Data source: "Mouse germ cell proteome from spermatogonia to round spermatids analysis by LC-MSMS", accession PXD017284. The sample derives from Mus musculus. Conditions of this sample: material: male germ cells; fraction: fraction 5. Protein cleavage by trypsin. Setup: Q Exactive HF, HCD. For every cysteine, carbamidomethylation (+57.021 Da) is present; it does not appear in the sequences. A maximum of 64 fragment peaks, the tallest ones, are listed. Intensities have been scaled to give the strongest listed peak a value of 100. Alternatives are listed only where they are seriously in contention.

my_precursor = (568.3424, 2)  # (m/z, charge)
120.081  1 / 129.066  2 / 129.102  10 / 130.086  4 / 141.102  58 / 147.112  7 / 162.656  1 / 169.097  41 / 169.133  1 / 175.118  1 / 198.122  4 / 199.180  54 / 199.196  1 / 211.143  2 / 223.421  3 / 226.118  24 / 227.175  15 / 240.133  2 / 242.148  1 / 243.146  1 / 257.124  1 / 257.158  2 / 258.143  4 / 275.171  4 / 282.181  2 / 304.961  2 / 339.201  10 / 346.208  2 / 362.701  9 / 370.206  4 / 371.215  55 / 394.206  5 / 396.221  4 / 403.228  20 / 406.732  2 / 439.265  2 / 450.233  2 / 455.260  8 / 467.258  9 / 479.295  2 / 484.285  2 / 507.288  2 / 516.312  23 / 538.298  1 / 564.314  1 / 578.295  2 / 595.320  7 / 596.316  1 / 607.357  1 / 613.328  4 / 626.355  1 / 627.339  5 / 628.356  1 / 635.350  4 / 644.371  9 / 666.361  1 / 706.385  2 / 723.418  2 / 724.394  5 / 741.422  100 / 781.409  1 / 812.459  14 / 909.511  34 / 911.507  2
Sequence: ILPAPQLGAQK
Confidence: 0.99
Formula: C52H90N14O14 | Precursor error: -5.1 ppm | Share of listed intensity explained: 92% | Bonds covered: 9 of 10 | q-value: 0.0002 | Protein's organism: Mus musculus | Precursor neutral mass: 1134.670 Da | Residues the ladder does not order: none
Fragment annotation: y7 741.422, int. PA-CO 141.102, y7^2 371.215, a2 199.180, int. PA 169.097, y9 909.511, int. PQ 226.118, y5 516.312, y4 403.228, b2 227.175, y8 812.459, y1-H2O 129.102, int. PQL 339.201, int. PQLGA 467.258, y7-NH3^2 362.701, y6 644.371, y9^2 455.260, int. PQLGAQ 595.320, y1 147.112, y7-NH3 724.394, y6-NH3 627.339, int. PAPQ 394.206, y2 275.171, y2-NH3 258.143, int. PQ-CO 198.122, y1-NH3 130.086, int. QLGA 370.206, int. PQLG 396.221, y3 346.208, y8^2 406.732, int. PAPQL 507.288, int. LP 211.143, y2-H2O 257.158, int. GA 129.066, int. LPA 282.181, int. GAQ 257.124, int. QL 242.148, int. PAPQLG 564.314